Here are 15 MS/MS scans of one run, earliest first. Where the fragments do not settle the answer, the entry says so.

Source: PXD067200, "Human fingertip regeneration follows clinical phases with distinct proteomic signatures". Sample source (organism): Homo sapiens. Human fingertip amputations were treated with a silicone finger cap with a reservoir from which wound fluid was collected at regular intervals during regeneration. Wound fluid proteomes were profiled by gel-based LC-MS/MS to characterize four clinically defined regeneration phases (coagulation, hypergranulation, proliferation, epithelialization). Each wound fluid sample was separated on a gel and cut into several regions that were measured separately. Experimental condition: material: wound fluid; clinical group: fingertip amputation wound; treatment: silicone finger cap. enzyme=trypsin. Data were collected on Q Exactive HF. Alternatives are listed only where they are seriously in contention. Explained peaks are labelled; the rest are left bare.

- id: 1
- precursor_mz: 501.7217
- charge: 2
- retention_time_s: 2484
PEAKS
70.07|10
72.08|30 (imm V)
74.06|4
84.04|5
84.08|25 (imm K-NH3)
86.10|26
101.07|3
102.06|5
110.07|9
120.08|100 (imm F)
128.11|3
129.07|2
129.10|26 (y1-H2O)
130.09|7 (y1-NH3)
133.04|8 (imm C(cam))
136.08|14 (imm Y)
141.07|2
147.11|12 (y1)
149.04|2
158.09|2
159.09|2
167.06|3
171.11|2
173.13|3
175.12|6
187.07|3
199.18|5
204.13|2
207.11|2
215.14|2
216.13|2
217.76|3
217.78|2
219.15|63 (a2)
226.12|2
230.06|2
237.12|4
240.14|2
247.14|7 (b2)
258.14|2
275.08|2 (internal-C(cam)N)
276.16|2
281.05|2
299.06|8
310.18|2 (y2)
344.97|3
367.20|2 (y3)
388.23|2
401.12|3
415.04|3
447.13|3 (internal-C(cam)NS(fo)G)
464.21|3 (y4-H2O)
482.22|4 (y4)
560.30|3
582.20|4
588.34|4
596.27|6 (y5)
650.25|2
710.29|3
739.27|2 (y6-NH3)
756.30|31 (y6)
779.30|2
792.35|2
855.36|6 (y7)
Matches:
- FVC(cam)NS(fo)GYK (fairly confident, 90%)
Molecular formula: C44H63N11O14S

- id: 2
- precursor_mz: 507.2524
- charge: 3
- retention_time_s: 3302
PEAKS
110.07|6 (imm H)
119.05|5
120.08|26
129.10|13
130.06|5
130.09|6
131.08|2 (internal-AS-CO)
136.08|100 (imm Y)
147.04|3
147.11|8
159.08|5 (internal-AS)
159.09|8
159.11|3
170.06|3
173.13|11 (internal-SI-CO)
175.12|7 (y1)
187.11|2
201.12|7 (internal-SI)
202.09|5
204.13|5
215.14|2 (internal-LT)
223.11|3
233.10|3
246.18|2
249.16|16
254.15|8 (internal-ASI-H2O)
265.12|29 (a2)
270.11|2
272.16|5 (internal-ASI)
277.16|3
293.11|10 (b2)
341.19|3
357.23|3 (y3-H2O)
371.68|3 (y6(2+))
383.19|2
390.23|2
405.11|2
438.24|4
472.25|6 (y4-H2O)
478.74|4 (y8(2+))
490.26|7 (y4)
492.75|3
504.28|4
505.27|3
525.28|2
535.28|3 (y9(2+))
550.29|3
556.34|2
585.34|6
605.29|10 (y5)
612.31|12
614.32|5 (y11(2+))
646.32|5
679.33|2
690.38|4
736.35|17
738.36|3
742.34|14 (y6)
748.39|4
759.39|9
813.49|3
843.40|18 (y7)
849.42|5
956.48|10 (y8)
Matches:
- YEASILTHDS(fo)SIR (tentative, 55%)
- YEASILTHDSS(fo)IR (doubtful, 35%)

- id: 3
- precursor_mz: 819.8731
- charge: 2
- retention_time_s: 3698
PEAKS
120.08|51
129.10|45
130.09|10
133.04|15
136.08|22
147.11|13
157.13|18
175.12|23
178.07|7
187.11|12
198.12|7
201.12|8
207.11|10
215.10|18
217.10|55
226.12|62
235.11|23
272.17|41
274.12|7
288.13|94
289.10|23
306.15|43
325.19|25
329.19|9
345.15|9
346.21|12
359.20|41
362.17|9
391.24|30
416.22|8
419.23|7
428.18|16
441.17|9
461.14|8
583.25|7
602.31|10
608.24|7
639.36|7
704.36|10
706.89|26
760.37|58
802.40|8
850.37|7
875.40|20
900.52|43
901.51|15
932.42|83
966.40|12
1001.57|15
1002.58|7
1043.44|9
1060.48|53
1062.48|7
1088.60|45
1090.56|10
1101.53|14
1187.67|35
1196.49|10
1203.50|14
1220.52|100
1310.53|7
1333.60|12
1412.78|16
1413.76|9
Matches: unknown

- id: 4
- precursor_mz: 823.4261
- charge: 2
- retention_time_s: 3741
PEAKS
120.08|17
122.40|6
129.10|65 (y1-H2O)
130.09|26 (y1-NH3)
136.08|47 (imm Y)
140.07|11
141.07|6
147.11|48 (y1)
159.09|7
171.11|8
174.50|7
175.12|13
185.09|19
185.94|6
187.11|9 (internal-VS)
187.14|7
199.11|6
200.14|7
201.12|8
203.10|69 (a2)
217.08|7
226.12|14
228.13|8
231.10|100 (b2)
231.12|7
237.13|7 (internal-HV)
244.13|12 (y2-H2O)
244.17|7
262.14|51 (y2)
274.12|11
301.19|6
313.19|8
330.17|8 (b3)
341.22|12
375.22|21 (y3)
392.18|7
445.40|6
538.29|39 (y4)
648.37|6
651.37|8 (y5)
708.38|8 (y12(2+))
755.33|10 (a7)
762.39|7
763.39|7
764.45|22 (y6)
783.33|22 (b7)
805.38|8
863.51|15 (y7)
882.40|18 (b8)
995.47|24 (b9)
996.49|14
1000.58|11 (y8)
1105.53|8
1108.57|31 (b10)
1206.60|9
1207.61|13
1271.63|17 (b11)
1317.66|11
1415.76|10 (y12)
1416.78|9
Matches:
- TEVSS(fo)NHVLIYLDK (tentative, 50%)
- TEVS(fo)SNHVLIYLDK (tentative, 40%)

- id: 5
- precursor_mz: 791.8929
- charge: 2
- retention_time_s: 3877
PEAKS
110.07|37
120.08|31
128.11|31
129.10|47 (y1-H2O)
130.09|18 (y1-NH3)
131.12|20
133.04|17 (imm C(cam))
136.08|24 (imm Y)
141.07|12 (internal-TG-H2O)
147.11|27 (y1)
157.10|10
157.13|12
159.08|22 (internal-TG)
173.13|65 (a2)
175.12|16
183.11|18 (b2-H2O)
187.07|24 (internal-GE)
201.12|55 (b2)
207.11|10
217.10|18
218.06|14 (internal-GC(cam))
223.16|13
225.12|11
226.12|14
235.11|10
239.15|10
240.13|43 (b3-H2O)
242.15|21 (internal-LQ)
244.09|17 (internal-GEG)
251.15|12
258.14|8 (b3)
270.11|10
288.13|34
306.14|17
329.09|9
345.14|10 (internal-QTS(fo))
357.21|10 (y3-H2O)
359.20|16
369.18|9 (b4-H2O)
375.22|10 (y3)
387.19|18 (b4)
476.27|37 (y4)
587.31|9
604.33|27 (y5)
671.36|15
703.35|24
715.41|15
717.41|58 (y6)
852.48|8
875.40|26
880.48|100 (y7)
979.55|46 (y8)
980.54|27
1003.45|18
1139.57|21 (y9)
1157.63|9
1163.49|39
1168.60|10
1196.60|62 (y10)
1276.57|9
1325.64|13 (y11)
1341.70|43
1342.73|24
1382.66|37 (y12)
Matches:
- VTGEGC(cam)VYLQTS(fo)LK (fairly confident, 85%)
Molecular formula: C68H111N17O24S

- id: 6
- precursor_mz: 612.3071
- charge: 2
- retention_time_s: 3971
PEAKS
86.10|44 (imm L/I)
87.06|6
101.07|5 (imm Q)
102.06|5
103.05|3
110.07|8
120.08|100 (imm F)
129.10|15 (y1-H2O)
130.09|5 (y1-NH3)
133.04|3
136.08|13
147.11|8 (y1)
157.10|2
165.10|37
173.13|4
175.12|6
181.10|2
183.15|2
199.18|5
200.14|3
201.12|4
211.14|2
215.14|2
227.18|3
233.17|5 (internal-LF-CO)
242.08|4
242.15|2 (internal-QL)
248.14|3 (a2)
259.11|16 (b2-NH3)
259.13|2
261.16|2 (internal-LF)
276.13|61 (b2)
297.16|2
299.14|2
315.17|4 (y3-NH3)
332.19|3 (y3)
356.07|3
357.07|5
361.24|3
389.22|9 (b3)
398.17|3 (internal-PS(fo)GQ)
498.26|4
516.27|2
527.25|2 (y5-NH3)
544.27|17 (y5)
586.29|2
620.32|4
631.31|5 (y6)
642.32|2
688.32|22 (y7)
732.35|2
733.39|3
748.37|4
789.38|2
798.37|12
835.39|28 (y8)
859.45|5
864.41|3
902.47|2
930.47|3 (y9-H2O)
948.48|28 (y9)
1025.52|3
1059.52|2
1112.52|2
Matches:
- FQLFGSPS(fo)GQK (fairly confident, 85%)
Molecular formula: C56H82N14O17

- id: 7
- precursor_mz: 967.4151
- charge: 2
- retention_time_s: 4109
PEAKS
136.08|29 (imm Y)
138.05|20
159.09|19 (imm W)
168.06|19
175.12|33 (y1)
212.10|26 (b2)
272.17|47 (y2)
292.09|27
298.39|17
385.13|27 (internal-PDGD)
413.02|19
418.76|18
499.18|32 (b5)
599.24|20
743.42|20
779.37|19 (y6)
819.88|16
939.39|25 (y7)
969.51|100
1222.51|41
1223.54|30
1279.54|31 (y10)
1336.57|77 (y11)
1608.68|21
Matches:
- NPDGDVGGPWC(cam)YT(fo)TNPR (tentative, 45%)
- NPDGDVGGPWC(cam)YTT(fo)NPR (tentative, 45%)

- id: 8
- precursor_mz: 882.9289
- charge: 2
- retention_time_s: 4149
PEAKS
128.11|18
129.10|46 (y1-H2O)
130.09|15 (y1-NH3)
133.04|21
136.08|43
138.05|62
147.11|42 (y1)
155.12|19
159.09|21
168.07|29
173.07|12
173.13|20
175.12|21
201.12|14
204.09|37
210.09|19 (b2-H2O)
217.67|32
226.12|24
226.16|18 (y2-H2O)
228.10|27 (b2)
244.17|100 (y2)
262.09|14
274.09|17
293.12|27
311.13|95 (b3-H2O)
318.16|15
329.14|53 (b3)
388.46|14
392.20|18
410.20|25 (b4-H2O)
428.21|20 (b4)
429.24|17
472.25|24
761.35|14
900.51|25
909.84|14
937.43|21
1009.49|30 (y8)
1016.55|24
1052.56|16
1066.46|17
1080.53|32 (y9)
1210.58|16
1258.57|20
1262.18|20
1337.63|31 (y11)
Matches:
- (ac)-ANTVQEATFQM(ox)ELPK (fairly confident, 90%)
Molecular formula: C76H121N19O27S

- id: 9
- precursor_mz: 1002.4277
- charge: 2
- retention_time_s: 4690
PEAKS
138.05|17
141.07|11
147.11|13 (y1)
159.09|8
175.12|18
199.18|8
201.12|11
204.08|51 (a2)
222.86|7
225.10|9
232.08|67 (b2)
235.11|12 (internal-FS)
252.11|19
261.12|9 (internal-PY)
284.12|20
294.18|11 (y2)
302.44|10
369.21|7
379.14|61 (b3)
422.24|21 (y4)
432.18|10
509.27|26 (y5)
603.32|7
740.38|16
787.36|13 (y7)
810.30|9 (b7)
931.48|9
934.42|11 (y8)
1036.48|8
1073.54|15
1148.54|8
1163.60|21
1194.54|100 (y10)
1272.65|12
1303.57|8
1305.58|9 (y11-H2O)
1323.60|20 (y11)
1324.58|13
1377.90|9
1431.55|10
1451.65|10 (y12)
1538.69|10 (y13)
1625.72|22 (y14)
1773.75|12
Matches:
- C(cam)AFSSQEPYFS(fo)YSGAFK (fairly confident, 85%)
Molecular formula: C92H122N20O29S

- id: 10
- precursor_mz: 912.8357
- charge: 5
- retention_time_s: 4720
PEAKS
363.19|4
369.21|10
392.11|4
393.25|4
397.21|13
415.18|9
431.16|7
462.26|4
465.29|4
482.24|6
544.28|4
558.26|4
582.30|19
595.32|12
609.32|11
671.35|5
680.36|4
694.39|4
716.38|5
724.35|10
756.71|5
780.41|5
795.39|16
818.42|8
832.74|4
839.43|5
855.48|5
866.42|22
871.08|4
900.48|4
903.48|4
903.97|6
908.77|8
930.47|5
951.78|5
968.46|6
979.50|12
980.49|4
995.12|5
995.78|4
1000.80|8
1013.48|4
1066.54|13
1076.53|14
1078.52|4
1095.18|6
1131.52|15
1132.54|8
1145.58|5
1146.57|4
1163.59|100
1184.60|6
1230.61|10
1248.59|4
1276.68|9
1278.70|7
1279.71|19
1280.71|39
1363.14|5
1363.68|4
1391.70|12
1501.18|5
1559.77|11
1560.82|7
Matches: no reliable match

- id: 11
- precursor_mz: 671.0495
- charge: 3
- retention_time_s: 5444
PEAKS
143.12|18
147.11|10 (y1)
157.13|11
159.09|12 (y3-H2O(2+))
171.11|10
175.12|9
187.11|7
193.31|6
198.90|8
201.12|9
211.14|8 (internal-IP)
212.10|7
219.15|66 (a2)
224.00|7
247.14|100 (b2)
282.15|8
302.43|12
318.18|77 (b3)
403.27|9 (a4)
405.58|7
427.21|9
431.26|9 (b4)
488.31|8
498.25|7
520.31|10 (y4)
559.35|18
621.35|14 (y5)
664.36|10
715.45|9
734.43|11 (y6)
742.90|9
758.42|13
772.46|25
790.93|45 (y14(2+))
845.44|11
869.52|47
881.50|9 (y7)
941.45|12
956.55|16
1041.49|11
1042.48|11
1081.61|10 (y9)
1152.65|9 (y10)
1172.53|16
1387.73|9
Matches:
- VFAIPPSFASIFLTK(cam)STK (leaning, 70%)

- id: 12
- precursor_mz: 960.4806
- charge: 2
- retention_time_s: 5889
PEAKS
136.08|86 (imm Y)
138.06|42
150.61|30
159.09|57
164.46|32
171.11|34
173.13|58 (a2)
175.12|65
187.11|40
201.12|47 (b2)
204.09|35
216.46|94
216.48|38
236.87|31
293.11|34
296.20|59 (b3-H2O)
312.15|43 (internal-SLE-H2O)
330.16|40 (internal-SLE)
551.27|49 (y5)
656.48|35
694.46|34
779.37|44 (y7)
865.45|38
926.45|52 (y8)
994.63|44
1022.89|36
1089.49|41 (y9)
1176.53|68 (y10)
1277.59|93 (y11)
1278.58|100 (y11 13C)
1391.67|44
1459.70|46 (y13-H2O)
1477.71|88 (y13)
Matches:
- LSLESLTSYFS(fo)IESSTK (leaning, 80%)

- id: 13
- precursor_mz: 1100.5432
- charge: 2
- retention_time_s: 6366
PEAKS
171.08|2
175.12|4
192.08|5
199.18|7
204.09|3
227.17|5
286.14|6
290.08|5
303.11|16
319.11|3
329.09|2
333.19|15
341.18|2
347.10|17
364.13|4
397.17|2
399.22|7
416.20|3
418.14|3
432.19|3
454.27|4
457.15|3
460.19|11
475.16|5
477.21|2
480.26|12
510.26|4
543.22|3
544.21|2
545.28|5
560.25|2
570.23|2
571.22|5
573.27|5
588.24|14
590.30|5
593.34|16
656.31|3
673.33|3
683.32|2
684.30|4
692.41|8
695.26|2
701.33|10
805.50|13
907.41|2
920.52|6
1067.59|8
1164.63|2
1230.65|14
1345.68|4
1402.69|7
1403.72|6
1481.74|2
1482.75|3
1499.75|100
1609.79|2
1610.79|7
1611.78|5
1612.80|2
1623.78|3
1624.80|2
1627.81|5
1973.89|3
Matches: unassigned

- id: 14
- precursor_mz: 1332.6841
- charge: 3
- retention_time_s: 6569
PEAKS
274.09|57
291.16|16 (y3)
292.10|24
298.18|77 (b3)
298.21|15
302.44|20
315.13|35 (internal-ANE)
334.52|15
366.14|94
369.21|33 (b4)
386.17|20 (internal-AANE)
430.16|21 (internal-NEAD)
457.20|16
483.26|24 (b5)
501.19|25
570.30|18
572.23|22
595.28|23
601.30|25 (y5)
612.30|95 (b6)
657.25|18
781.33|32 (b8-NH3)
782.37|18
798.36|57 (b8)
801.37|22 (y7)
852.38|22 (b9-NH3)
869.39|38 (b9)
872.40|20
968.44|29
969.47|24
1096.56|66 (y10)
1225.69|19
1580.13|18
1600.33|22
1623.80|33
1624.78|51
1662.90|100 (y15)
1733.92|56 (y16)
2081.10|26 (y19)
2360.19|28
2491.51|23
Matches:
- (ac)-AIAANEADAVTLDAGLVYDAYLAPNNLKPVVAEFYGSK (doubtful, 35%)

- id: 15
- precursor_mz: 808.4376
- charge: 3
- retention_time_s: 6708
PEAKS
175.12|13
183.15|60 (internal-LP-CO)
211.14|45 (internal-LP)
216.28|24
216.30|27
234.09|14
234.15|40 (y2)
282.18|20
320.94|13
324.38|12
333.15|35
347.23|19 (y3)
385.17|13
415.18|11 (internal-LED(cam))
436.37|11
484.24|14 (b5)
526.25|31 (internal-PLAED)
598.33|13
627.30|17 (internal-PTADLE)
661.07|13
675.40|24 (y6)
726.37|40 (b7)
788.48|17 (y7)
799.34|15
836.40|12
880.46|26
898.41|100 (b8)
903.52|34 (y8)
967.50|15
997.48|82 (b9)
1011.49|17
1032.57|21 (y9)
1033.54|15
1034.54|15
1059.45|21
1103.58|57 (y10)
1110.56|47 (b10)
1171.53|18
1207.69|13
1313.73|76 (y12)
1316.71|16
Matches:
- VPTADLED(cam)VLPLAEDITNILSK (tentative, 50%)
- VPTADLE(cam)DVLPLAEDITNILSK (doubtful, 20%)